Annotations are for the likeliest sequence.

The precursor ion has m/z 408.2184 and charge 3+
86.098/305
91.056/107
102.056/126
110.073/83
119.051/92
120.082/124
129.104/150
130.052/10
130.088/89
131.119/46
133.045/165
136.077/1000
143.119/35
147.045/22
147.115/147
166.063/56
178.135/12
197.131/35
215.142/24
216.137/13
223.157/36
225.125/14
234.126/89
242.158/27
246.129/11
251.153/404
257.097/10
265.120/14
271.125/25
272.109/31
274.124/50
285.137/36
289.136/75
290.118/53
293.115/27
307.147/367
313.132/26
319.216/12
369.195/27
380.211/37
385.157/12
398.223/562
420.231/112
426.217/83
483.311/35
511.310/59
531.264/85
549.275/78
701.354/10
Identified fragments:
| m/z | ion |
|---|---|
| 136.077 | Y immonium |
| 398.223 | b3 |
| 251.153 | b2 |
| 307.147 | y2 |
| 86.098 | L/I immonium |
| 133.045 | C(cam) immonium |
| 129.104 | y1-H2O |
| 147.115 | y1 |
| 102.056 | E immonium |
| 120.082 | F immonium |
| 420.231 | y3 |
| 130.088 | y1-NH3 |
| 531.264 | y4-H2O |
| 110.073 | H immonium |
| 549.275 | y4 |
| 289.136 | y2-H2O |
| 511.310 | b4 |
| 290.118 | y2-NH3 |
| 274.124 | int(IC[+57.0215]) |
| 380.211 | b3-H2O |
| 285.137 | int(HF) |
| 223.157 | a2 |
| 483.311 | a4 |
| 293.115 | int(YE) |
| 265.120 | int(YE-CO) |
| 246.129 | int(IC[+57.0215]-CO) |
Sequence: LHFLYEIC[+57.0215]K
ID confidence: almost certain, 99%
Modifications: carbamidomethylation on C8; Calculated mass: 1221.6216 Da; Error: +9.6 ppm; Neutral mass: 1221.633 Da; Order taken from the database: L1-H2

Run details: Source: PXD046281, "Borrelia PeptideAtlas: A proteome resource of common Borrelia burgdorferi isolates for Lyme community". The biological material was derived from Borreliella burgdorferi. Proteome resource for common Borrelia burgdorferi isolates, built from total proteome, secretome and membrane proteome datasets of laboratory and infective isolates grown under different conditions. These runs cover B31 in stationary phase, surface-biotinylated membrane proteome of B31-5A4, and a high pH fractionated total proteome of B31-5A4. Sample conditions: strain: B31; time: stationary phase; method: Q Exactive.